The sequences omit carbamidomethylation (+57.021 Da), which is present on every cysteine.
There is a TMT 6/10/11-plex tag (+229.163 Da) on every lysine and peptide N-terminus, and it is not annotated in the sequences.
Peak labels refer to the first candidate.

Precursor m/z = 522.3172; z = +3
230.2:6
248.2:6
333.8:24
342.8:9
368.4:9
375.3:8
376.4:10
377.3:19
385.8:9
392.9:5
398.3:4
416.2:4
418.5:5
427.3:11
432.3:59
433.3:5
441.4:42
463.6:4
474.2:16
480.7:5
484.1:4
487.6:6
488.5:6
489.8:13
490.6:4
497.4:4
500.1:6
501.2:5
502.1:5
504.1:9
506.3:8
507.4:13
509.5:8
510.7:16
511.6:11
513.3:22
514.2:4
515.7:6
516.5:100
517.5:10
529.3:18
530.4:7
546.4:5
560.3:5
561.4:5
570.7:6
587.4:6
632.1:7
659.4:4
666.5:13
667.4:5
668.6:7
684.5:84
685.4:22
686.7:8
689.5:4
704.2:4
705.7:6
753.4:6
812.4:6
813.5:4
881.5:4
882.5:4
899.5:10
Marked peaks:
375.3	y3 +SIR
474.2	y4 +V
587.4	y5 +I
684.5	y6 +P
342.8	y6++
812.4	y7 +Q
899.5	y8 +S
416.2	b2 +SV
529.3	b3 +L
666.5	b4 +H
753.4	b5 +S
377.3	b5++
881.5	b6 +Q
441.4	b6++
489.8	b7++ +P
546.4	b8++ +I
432.3	b6-H2O++
333.8	b4++ or y6-H2O++
516.5	parent-H2O+++
530.4	b3 M+1
685.4	y6 M+1
813.5	y7 M+1
Suggested sequence: SVLHSQPIVSIR
Conf.: near certain
Modified residues: only the fixed ones | Calculated mass: 1563.9300 Da | Share of listed intensity explained: 62% | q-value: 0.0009 | Protein's organism: Homo sapiens | Neutral mass: 1563.930 Da | Residues whose order the peaks leave open: S1-V2, S10-R12

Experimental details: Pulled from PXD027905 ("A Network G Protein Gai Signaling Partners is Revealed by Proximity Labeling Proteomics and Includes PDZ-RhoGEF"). Taxon: Homo sapiens. For digestion, trypsin was used. The measurements used Orbitrap Fusion as the mass spectrometer and CID for fragmentation. MS2 resolution: low (0.5 m/z tolerance).